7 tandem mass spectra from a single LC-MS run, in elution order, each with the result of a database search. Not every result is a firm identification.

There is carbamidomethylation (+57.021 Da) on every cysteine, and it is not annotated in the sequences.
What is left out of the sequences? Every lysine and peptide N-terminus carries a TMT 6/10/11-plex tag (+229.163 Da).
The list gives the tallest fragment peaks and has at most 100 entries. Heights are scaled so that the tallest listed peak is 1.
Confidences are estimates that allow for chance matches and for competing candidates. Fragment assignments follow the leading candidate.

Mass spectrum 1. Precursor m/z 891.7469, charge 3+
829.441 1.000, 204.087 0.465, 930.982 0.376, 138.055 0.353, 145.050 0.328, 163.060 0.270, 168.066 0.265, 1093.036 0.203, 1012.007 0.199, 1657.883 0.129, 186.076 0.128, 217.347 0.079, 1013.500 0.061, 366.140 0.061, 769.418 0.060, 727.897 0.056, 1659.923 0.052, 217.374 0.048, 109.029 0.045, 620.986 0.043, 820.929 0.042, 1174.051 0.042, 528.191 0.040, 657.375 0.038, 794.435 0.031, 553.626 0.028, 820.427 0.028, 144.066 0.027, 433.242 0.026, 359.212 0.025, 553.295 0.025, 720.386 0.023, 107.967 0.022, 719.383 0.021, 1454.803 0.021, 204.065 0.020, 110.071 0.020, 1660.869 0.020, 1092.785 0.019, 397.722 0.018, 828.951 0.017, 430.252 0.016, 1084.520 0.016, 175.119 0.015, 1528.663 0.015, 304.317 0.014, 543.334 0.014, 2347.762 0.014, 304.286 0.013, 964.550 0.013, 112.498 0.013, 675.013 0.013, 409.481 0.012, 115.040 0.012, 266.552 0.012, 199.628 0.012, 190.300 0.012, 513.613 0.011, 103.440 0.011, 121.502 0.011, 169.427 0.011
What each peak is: 175.119: y1, 359.212: b1, 430.252: b2, 543.334: b3, 657.375: b4, 794.435: b5, 397.722: b5²⁺, 433.242: b6²⁺, 964.550: b7, 138.055: HexNAc fragment, 144.066: HexNAc fragment, 168.066: HexNAc-2H2O, 186.076: HexNAc-H2O, 204.087: HexNAc, 366.140: HexHexNAc, 528.191: Hex2HexNAc, 553.295: Y1³⁺, 620.986: Y2³⁺, 675.013: Y3³⁺, 727.897: Y0²⁺, 829.441: Y1²⁺, 930.982: Y2²⁺, 1012.007: Y3²⁺, 1093.036: Y4²⁺, 1174.051: Y5²⁺, 1454.803: Y0, 1657.883: Y1, 110.071: Imm-H, 553.626: Y1³⁺+i
Match: EALNHAVN(+1216.42)TTR via the M+2 peak
Estimated confidence: 0.90
Theoretical neutral mass: 2670.2069 Da
Share of listed intensity explained: 73%
Source protein: Laminin subunit alpha-5 (Lama5, F1MAN8)
Organism: Rattus norvegicus

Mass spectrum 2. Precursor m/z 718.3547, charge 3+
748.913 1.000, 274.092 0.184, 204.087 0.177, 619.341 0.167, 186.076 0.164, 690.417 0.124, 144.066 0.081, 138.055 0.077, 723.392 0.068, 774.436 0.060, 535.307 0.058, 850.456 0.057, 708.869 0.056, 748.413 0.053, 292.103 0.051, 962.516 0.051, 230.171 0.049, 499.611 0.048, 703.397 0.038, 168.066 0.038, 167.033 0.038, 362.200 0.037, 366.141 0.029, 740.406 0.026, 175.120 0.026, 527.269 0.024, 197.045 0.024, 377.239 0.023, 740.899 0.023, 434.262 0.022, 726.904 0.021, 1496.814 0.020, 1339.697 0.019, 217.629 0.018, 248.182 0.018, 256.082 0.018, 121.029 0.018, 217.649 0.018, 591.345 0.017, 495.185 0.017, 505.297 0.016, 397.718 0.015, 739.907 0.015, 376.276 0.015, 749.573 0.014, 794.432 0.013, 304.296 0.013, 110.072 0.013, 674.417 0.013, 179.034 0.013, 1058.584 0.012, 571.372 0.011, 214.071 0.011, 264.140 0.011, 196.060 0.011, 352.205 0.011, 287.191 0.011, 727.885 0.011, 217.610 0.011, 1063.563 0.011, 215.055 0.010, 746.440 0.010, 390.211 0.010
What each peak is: 175.120: y1, 390.211: y3, 527.269: y4, 264.140: y4²⁺, 723.392: y6, 362.200: y6²⁺, 794.432: y7, 397.718: y7²⁺, 962.516: y9, 1063.563: y10, 287.191: b1, 434.262: b2, 535.307: b3, 703.397: b5, 774.436: b6, 746.440: a6, 138.055: HexNAc fragment, 144.066: HexNAc fragment, 168.066: HexNAc-2H2O, 186.076: HexNAc-H2O, 204.087: HexNAc, 274.092: NeuAc-H2O, 292.103: NeuAc, 366.141: HexHexNAc, 499.611: Y0³⁺, 748.913: Y0²⁺, 850.456: Y1²⁺, 1496.814: Y0, 110.072: Imm-H, 230.171: cleaved tag
Match: GFTPAAPVHTNR + O-linked sugar of composition HexNAc1Hex1NeuAc1 (+656.228 Da) (site open)
Estimated confidence: 0.90

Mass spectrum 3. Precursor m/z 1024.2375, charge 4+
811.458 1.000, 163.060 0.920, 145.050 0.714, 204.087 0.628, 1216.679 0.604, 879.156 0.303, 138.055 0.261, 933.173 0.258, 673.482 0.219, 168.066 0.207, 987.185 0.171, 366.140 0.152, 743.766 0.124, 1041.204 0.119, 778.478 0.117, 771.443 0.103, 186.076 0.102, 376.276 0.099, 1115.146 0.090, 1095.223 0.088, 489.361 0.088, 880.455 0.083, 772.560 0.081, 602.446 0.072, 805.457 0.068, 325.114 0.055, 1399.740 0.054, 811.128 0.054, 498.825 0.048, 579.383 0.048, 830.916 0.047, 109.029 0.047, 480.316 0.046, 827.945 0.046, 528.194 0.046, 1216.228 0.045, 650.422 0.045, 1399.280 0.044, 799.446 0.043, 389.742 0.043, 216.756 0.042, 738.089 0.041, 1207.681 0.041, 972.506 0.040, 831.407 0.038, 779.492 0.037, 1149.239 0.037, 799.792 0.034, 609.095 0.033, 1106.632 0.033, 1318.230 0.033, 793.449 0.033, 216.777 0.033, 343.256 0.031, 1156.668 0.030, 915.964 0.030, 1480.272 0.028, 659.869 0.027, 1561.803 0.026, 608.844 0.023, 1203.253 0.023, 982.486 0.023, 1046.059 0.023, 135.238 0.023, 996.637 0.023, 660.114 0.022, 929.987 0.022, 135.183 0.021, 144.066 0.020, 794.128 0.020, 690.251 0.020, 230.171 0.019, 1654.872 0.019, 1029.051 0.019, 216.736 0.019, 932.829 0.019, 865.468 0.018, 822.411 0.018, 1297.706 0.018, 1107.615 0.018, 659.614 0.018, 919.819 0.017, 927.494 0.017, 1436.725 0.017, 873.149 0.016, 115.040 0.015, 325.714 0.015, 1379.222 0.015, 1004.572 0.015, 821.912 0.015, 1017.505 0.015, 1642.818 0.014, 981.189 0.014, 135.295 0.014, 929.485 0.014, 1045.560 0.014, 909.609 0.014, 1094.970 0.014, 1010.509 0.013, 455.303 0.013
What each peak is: 376.276: y1, 489.361: y2, 602.446: y3, 673.482: y4, 909.609: y6, 455.303: y6²⁺, 996.637: y7, 498.825: y7²⁺, 343.256: b1, 480.316: b2, 579.383: b3, 650.422: b4, 325.714: b4²⁺, 778.478: b5, 389.742: b5²⁺, 1004.572: b7, 138.055: HexNAc fragment, 144.066: HexNAc fragment, 168.066: HexNAc-2H2O, 186.076: HexNAc-H2O, 204.087: HexNAc, 366.140: HexHexNAc, 528.194: Hex2HexNAc, 608.844: Y1⁴⁺, 659.614: Y2⁴⁺, 743.766: Y0³⁺, 811.458: Y1³⁺, 879.156: Y2³⁺, 933.173: Y3³⁺, 987.185: Y4³⁺, 1041.204: Y5³⁺, 1115.146: Y0²⁺, 1216.679: Y1²⁺, 1318.230: Y2²⁺, 1480.272: Y4²⁺, 230.171: cleaved tag, 609.095: Y1⁴⁺+i, 659.869: Y2⁴⁺+i
Match: LHVAQPEN(+1864.63)DSHVALLK
Estimated confidence: 0.90
Theoretical neutral mass: 4092.9025 Da
Share of listed intensity explained: 59%
Source protein: GPI inositol-deacylase (Pgap1, Q765A7)
Organism: Rattus norvegicus

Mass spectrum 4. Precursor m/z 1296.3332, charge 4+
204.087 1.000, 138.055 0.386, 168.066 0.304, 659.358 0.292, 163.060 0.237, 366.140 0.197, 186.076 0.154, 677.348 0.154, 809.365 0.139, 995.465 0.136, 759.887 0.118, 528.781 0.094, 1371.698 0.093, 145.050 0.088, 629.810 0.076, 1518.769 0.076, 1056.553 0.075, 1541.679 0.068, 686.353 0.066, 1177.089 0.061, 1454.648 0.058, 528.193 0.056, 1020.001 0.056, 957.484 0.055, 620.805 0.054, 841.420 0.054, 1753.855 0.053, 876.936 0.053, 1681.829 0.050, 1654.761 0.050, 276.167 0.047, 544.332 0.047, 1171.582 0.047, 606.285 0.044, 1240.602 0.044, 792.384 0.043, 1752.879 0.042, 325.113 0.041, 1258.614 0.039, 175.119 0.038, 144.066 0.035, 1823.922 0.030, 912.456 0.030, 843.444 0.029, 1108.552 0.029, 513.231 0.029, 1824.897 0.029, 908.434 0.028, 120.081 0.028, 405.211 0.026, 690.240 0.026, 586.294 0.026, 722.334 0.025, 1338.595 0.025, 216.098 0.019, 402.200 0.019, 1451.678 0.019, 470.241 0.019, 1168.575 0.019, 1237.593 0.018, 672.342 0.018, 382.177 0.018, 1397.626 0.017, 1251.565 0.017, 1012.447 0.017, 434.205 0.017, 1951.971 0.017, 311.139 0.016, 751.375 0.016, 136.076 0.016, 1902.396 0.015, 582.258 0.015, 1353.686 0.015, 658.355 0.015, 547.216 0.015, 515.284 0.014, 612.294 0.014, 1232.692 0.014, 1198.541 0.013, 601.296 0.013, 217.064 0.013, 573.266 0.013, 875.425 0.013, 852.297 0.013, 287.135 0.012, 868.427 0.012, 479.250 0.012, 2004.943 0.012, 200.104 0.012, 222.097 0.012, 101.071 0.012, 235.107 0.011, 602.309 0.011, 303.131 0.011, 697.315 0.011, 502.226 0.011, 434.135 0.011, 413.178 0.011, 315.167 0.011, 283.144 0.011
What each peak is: no ion series assigned
Match: no confident match

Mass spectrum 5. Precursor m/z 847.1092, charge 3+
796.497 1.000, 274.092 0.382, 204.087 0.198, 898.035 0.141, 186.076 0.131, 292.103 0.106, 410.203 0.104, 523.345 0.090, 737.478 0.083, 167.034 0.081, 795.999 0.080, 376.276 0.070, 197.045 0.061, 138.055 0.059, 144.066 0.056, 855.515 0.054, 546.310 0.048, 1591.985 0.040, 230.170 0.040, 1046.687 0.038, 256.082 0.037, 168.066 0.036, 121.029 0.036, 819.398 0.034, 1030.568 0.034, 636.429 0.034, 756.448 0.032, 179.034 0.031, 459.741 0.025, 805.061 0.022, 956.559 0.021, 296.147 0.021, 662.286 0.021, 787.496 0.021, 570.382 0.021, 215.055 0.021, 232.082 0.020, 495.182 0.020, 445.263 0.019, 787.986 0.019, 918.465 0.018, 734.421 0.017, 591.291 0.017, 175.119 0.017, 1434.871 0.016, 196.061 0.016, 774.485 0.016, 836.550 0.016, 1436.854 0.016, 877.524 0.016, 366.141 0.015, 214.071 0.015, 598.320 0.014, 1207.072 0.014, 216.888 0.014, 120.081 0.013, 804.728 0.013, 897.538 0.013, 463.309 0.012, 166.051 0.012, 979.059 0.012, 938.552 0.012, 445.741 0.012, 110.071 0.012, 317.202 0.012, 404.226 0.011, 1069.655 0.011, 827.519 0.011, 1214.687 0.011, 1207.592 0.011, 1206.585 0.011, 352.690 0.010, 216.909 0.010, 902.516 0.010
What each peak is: 376.276: y1, 523.345: y2, 636.429: y3, 737.478: y4, 836.550: y5, 1046.687: y7, 317.202: b1, 445.263: b2, 546.310: b3, 756.448: b5, 855.515: b6, 956.559: b7, 1069.655: b8, 938.552: b7-H2O, 827.519: a6, 138.055: HexNAc fragment, 144.066: HexNAc fragment, 168.066: HexNAc-2H2O, 186.076: HexNAc-H2O, 204.087: HexNAc, 274.092: NeuAc-H2O, 292.103: NeuAc, 366.141: HexHexNAc, 796.497: Y0²⁺, 898.035: Y1²⁺, 1591.985: Y0, 120.081: Imm-F, 230.170: cleaved tag
Match: SQTPLVTLFK plus O-linked sugar of composition HexNAc1Hex1NeuAc2 (+947.323 Da), site not determined
Estimated confidence: 0.90

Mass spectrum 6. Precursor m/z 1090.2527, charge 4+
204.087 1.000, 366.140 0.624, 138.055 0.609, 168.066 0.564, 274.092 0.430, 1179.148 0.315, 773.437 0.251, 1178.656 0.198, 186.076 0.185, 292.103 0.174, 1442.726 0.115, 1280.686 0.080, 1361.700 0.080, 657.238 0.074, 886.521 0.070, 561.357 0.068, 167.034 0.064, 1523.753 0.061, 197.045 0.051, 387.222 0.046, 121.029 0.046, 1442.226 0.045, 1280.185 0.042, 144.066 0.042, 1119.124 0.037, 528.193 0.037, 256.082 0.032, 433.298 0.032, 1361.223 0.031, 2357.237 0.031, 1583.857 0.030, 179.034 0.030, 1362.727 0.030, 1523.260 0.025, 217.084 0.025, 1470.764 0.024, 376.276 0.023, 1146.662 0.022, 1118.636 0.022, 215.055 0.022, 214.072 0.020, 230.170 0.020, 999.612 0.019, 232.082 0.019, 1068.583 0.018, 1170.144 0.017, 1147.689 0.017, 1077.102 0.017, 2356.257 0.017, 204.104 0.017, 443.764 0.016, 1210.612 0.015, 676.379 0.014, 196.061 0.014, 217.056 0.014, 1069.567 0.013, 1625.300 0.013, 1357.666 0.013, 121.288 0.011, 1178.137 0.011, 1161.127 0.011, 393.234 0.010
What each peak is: 376.276: y1, 433.298: y2, 561.357: y3, 676.379: y4, 773.437: y5, 387.222: y5²⁺, 886.521: y6, 443.764: y6²⁺, 999.612: y7, 393.234: b1, 138.055: HexNAc fragment, 144.066: HexNAc fragment, 168.066: HexNAc-2H2O, 186.076: HexNAc-H2O, 204.087: HexNAc, 274.092: NeuAc-H2O, 292.103: NeuAc, 366.140: HexHexNAc, 528.193: Hex2HexNAc, 657.238: HexHexNAcNeuAc, 1077.102: Y0²⁺, 1178.656: Y1²⁺, 1280.185: Y2²⁺, 1361.223: Y3²⁺, 1442.226: Y4²⁺, 1523.260: Y5²⁺, 230.170: cleaved tag, 1179.148: Y1²⁺+i, 1280.686: Y2²⁺+i, 1442.726: Y4²⁺+i, 1523.753: Y5²⁺+i
Match: YTGN(+2204.77)ASALFILPDQGK
Estimated confidence: 0.90
Theoretical neutral mass: 4356.9658 Da
Share of listed intensity explained: 87%

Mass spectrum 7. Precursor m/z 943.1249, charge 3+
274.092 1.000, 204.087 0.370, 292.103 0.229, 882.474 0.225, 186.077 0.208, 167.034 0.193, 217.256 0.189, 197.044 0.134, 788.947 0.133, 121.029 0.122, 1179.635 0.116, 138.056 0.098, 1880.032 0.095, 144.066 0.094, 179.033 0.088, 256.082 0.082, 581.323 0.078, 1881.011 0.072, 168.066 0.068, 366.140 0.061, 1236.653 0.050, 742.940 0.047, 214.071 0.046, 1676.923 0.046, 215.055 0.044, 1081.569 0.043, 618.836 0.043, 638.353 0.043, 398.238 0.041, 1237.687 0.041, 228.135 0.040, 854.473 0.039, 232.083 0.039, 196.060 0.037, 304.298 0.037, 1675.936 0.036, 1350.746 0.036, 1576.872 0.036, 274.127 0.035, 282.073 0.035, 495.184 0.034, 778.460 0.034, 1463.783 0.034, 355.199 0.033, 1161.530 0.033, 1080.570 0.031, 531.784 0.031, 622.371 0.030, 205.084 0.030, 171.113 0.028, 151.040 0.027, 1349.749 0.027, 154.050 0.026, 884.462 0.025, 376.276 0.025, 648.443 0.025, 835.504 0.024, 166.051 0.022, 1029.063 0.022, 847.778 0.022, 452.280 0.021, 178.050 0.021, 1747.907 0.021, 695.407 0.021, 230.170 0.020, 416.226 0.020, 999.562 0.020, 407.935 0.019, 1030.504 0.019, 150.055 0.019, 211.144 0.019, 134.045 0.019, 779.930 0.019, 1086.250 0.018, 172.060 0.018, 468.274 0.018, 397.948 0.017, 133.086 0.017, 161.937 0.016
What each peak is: 134.045: y1, 205.084: y2, 581.323: b3, 638.353: b4, 882.474: b6, 1080.570: b8, 1179.635: b9, 1236.653: b10, 1349.749: b11, 1463.783: b12, 1576.872: b13, 1675.936: b14, 884.462: y9-NH3, 854.473: a6, 138.056: HexNAc fragment, 144.066: HexNAc fragment, 168.066: HexNAc-2H2O, 186.077: HexNAc-H2O, 204.087: HexNAc, 274.092: NeuAc-H2O, 292.103: NeuAc, 366.140: HexHexNAc, 1880.032: Y0, 171.113: internal GL, 228.135: internal LN, 355.199: internal PTVG, 398.238: internal GLNL, 230.170: cleaved tag, 1350.746: b11+i
Match: GFFGPFPT(+947.32)VGLNLVAD
Estimated confidence: 0.90
Theoretical neutral mass: 2826.3313 Da
Share of listed intensity explained: 59%
Source protein: Regulated endocrine-specific protein 18 (Resp18, P47940)
Organism: Rattus norvegicus

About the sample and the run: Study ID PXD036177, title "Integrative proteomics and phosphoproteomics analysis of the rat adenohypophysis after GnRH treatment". Sample from Rattus norvegicus. The sample: material: adenohypophysis; multiplexed conditions: negative control and GnRH (gonadorelin) treated. The peptides result from digestion with trypsin. Instrument = Q Exactive HF; fragmentation = HCD.